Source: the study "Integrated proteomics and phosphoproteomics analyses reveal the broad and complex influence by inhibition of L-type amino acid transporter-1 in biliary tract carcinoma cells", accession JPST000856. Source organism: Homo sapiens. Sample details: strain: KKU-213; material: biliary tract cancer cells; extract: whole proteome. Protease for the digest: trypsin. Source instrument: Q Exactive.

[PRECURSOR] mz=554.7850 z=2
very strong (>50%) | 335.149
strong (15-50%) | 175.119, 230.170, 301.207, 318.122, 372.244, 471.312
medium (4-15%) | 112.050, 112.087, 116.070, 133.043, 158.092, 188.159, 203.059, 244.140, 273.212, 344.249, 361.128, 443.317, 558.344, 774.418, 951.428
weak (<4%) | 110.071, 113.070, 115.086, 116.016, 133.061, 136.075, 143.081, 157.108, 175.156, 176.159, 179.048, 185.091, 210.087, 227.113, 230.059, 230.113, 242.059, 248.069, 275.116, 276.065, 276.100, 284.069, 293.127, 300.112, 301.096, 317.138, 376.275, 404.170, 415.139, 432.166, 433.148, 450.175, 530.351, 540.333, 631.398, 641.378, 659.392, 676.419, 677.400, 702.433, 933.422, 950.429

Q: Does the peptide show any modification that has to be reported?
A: Yes, specifically a TMT 6/10/11-plex tag on the N-terminus, deamidation on N6 and carbamidomethylation on C7.

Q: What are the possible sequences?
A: [+229.1629]-AAVSTN[+0.9840]C[+57.0215]R
Probability: 99%

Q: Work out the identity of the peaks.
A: 175.119 is y1, 335.149 is y2, 450.175 is y3, 301.207 is b1, 372.244 is b2, 471.312 is b3, 558.344 is b4, 659.392 is b5, 774.418 is b6, 157.108 is y1-18, 158.092 is y1-17, 317.138 is y2-18, 318.122 is y2-17, 432.166 is y3-18, 433.148 is y3-17, 540.333 is b4-18, 641.378 is b5-18, 273.212 is a1, 344.249 is a2, 443.317 is a3, 530.351 is a4, 631.398 is a5, 248.069 is int. N[+0.9840]C[+57.0215]-28, 276.065 is int. N[+0.9840]C[+57.0215], 112.087 is R-17 immonium, 133.043 is C(cam) immonium, 230.170 is intact tag

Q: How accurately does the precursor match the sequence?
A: The calculated value is m/z 554.7846, and the resulting error is +0.8 ppm.

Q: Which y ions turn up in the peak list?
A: y1, y2 and y3.